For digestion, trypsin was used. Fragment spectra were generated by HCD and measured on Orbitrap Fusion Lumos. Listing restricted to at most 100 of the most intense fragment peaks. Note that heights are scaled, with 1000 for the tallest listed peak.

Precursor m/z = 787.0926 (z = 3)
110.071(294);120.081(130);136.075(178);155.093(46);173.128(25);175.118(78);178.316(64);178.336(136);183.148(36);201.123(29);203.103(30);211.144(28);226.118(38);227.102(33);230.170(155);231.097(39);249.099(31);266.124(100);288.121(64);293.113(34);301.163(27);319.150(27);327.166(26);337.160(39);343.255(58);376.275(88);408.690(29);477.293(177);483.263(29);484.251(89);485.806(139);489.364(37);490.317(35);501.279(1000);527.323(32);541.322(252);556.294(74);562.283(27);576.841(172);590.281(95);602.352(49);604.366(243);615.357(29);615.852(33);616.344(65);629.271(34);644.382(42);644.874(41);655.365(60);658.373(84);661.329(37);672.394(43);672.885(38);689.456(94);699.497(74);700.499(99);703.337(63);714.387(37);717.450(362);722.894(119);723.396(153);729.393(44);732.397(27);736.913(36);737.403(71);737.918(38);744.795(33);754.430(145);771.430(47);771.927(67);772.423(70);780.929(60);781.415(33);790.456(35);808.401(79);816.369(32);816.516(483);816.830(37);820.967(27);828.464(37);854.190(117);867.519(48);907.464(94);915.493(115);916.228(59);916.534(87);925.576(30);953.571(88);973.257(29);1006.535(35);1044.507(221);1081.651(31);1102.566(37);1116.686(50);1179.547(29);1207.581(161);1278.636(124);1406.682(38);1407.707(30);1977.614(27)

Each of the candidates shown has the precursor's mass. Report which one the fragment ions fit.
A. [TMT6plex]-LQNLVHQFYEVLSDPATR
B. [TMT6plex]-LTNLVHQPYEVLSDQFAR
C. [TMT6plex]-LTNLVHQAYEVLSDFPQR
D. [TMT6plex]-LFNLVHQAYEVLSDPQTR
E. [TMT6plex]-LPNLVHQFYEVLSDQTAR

D, [TMT6plex]-LFNLVHQAYEVLSDPQTR. Matched b and y ions by option: 2 for A, 2 for B, 2 for C, 19 for D and 3 for E.

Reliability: 99%
Marked peaks:
110.071 → immonium H
120.081 → immonium F
136.075 → immonium Y
173.128 → internal LS-CO
175.118 → y1
201.123 → internal LS
226.118 → internal PQ
230.170 → whole tag
266.124 → internal HQ
293.113 → internal YE
327.166 → internal PQT
337.160 → internal HQA
343.255 → b1
477.293 → b6 2+
483.263 → y4-H2O
484.251 → y4-NH3
490.317 → b2
501.279 → y4
541.322 → b7 2+
576.841 → b8 2+
604.366 → b3
658.373 → b9 2+
689.456 → a4
703.337 → y6
714.387 → b10-NH3 2+
717.450 → b4
722.894 → b10 2+
723.396 → b10 2+ M+1
772.423 → b11 2+
781.415 → precursor-NH3 3+
816.516 → b5
915.493 → y8
953.571 → b6
1207.581 → y10
1278.636 → y11
1406.682 → y12